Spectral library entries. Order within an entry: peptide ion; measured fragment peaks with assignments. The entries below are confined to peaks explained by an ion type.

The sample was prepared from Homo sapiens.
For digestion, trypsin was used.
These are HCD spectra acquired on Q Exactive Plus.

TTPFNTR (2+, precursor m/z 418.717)
120.0811, 84 (Imm-F)
158.0924, 6 (y1-NH3)
175.1075, 39 (a2)
175.1196, 20 (y1)
203.1028, 17 (b2)
317.6692, 61 (y5^2)
390.2088, 23 (y3)
537.2782, 48 (y4)
617.3037, 7 (y5-NH3)
634.3307, 100 (y5)
How sure: good

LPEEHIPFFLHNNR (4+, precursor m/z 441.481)
110.0716, 100 (Imm-H)
120.0810, 79 (Imm-F)
175.1197, 31 (y1)
199.1076, 9 (PE-CO internal)
217.1336, 27 (PF-CO internal)
223.1550, 23 (HI-CO internal)
227.1017, 8 (PE internal)
245.1286, 25 (PF internal)
251.1508, 33 (HI internal)
267.1086, 7 (EH internal)
270.6353, 26 (y4^2)
392.1957, 17 (y6-NH3^2)
400.7096, 9 (y6^2)
403.2038, 19 (y3)
474.2461, 8 (y7^2)
493.2024, 10 (PEEH internal)
522.7719, 22 (y8^2)
540.2561, 38 (y4)
606.2861, 24 (b5)
653.3411, 31 (y5)
800.4112, 31 (y6)
947.4824, 10 (y7)
1044.5281, 23 (y8)
How sure: firm